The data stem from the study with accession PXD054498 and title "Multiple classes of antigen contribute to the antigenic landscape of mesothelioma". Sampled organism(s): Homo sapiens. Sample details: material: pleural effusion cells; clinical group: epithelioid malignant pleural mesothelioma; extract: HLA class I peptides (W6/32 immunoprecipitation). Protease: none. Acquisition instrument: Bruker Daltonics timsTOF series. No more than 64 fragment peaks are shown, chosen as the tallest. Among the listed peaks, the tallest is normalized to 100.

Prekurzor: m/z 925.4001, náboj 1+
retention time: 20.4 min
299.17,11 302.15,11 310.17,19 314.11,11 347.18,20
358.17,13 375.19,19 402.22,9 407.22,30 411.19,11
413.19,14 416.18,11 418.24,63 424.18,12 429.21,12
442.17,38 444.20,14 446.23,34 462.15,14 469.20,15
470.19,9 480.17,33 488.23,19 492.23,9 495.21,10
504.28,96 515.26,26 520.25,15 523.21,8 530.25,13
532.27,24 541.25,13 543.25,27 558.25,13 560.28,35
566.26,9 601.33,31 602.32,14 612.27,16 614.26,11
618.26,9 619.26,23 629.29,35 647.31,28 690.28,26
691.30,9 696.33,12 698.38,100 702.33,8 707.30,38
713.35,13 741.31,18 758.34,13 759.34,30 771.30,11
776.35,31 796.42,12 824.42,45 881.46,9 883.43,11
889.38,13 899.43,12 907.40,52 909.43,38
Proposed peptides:
- FAAGVNSEM [0.75]
- NFIANSEM [0.25]
Annotated peaks under the best match: 418.24 = a5, 907.40 = precursor-H2O, 707.30 = y7, 629.29 = b7-H2O, 560.28 = b6, 446.23 = b5, 480.17 = y4, 776.35 = b8, 759.34 = b8-NH3, 647.31 = b7, 543.25 = b6-NH3, 690.28 = y7-NH3, 758.34 = b8-H2O, 358.17 = int(GVNS), 299.17 = int(AAGV), 618.26 = y6-H2O